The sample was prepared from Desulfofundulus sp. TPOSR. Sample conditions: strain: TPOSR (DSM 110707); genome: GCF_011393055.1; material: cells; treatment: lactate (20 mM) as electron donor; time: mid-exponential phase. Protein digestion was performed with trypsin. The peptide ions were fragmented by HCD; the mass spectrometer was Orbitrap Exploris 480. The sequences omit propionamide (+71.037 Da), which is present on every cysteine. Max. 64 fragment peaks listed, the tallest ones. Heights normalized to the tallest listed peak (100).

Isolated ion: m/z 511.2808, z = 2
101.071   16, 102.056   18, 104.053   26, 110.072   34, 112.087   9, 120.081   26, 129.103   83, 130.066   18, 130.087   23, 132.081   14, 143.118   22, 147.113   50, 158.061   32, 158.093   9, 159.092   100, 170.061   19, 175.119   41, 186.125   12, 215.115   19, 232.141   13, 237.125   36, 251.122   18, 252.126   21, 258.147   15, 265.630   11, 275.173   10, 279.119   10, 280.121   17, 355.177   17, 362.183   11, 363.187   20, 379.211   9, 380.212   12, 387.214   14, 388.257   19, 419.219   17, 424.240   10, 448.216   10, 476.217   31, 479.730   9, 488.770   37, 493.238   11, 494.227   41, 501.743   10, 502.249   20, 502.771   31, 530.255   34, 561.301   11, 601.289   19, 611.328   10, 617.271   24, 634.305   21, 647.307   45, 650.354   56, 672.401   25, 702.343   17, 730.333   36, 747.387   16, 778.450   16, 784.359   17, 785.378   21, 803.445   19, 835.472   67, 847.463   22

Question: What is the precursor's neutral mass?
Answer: 1020.547 Da, calculated as (m/z − 1.00728) × 2.

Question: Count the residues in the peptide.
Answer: Residues: 8.

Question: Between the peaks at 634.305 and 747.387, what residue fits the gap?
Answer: It works out to 113.082, which fits leucine or isoleucine (L/I) (residue mass 113.084).

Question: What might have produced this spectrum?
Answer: WGKFDIQK
Conf.: 0.99

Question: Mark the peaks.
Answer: 101.071 Q immonium | 120.081 F immonium | 129.103 y1-H2O | 130.087 y1-NH3 | 147.113 y1 | 159.092 W immonium | 258.147 y2-NH3 | 275.173 y2 | 355.177 b3-NH3 | 388.257 y3 | 502.249 b4-NH3 | 502.771 p-NH3++ | 617.271 b5-NH3 | 634.305 b5 | 650.354 y5 | 747.387 b6 | 778.450 y6 | 835.472 y7

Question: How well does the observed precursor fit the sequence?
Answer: The computed m/z is 511.2769; the error is therefore +7.6 ppm.

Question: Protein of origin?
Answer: Dissimilatory-type sulfite reductase subunit alpha (dsrA, A0A6N7IRH1, Desulfofundulus thermobenzoicus), residues 306 to 313; number of other genes with the same peptide: 1.